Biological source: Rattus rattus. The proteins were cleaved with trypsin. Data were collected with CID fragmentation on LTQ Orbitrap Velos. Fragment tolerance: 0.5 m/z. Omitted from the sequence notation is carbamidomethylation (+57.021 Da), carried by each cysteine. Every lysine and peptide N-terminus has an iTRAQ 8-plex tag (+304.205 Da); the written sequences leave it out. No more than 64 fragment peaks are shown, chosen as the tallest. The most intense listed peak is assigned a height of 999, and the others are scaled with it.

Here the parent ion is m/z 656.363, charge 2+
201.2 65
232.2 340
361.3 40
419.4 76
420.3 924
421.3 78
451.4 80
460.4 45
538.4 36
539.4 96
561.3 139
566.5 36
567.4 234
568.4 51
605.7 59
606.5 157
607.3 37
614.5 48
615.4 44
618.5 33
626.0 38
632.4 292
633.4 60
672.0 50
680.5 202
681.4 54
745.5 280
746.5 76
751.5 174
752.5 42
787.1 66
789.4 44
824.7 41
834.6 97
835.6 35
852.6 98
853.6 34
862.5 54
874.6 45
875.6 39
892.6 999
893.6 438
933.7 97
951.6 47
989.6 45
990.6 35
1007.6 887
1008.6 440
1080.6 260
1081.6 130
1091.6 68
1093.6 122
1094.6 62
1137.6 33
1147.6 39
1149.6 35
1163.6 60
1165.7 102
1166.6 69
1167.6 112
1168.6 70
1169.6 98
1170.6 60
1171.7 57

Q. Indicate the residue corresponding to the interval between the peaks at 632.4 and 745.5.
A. That is a gap of 113.1, so it matches leucine or isoleucine (L/I) (residue mass 113.1).

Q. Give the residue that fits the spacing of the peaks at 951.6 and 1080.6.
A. The interval measures 129.0 and matches glutamate (E), residue mass 129.0.

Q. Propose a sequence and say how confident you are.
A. DFLATVEGR
Assignment confidence: near certain
Competing matches: -

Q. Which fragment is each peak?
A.
ion	m/z
y8	892.6
b1	420.3
y8 13C	893.6
y2	232.2
y6	632.4
y7	745.5
b7	1080.6
b2	567.4
b3	680.5
b4	751.5
y5	561.3
b7 13C	1081.6
b5	852.6
b5-18	834.6
b6-18	933.7
a2	539.4
b1 13C	421.3
y7 13C	746.5
y6 13C	633.4
b3 13C	681.4
b2 13C	568.4
y6-18	614.5
b6	951.6
y4	460.4
y8-18	874.6
b4 13C	752.5
y3	361.3
b5-18 13C	835.6
b5 13C	853.6
b8	1137.6